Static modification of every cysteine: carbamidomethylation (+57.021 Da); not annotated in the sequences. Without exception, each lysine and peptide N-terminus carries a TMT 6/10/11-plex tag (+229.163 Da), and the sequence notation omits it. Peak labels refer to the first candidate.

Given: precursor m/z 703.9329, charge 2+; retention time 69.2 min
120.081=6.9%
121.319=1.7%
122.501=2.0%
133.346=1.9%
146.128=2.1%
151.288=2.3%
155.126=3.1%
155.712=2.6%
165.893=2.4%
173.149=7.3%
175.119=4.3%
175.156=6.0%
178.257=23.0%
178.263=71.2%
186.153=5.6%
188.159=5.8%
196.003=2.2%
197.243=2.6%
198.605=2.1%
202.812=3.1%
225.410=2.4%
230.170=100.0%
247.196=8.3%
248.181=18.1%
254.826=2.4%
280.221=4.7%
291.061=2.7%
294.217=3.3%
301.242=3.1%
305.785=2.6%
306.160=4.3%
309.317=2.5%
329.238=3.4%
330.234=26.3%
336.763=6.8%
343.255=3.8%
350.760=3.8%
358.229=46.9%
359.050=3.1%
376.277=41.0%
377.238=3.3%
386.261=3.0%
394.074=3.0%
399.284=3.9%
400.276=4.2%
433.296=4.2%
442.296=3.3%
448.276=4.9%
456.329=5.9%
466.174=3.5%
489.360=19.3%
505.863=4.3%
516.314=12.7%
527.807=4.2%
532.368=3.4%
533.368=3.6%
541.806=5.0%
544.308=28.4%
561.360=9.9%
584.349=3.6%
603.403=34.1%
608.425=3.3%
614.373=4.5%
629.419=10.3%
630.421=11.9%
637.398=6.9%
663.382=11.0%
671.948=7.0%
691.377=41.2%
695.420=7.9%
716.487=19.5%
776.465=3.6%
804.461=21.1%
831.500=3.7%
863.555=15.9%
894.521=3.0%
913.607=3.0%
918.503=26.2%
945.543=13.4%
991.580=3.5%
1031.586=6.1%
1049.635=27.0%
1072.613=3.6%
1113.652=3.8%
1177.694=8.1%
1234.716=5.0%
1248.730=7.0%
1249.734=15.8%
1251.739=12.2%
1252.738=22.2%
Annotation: 376.28 [y1] | 489.36 [y2] | 603.40 [y3] | 716.49 [y4] | 863.56 [y5] | 1049.64 [y6] | 358.23 [b1] | 544.31 [b2] | 691.38 [b3] | 804.46 [b4] | 918.50 [b5] | 1031.59 [b6] | 330.23 [a1] | 516.31 [a2] | 663.38 [a3] | 776.47 [a4] | 695.42 [precursor-NH3^2+] | 120.08 [immonium F] | 230.17 [tag ion]
Match: QWFINIK, probability 99%
PTMs: only the fixed ones
Theoretical neutral mass: 1405.8488 Da
Intensity explained: 52%
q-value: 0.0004

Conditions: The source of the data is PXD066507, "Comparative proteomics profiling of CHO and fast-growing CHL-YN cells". The biological source of the sample is Cricetulus griseus. Conditions of this sample: tmt channels: CHO-K1-IgG cells, CHL-YN-IgG cells, lung tissue (triplicates); fraction: 23. The enzyme used for digestion was trypsin. Instrument: Orbitrap Fusion Lumos (fragmentation by HCD).